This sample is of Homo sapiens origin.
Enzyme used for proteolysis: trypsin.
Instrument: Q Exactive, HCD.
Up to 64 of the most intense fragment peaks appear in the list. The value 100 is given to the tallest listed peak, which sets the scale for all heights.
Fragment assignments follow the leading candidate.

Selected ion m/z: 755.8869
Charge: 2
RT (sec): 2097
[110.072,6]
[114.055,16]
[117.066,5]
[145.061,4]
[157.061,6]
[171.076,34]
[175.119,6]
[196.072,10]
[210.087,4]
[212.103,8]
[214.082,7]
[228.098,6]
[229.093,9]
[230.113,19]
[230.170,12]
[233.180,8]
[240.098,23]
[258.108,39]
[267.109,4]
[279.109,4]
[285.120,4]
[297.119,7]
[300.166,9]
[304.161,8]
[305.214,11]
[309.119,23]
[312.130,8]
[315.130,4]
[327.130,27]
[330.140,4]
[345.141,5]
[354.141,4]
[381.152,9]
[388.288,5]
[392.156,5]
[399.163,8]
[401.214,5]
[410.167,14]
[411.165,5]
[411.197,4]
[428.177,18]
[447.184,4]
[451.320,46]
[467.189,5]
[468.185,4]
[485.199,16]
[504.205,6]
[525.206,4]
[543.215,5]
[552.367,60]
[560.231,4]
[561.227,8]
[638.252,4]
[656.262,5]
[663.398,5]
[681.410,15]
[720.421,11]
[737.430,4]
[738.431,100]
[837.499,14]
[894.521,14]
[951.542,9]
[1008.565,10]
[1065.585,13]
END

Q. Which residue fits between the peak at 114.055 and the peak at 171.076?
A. Difference 57.021, in line with glycine (G) (residue mass 57.021).

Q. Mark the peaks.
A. y4 (738.43), y2 (552.37), y1 (451.32), b3 (258.11), b2 (171.08), b4-18 (327.13), b3-18 (240.10), a3 (230.11), b5-18 (428.18), b1 (114.06), b6-18 (485.20), y3 (681.41), y5 (837.50), y6 (894.52), y9 (1065.59), y4-18 (720.42), whole tag (305.21), y8 (1008.57), y7 (951.54), internal GGGG (229.09), b9-18 (656.26), y3-18 (663.40), b4 (345.14), internal GS-28 (117.07), b7 (560.23), internal GS (145.06)

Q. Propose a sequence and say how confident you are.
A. (ac)-AGSSTGGGGVGETK(tmtpro)
Assignment confidence: very strong

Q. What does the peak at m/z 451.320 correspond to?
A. The ion observed at m/z 451.320 is y1. It represents the last residue (K), charge 1+.

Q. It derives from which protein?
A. Segment polarity protein dishevelled homolog DVL-2 (DVL2, O14641), residues 2 to 15.

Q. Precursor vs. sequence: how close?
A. Since the calculated m/z is 755.8871, the error works out to -0.2 ppm.

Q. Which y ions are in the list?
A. y1, y2, y3, y4, y5, y6, y7, y8 and y9.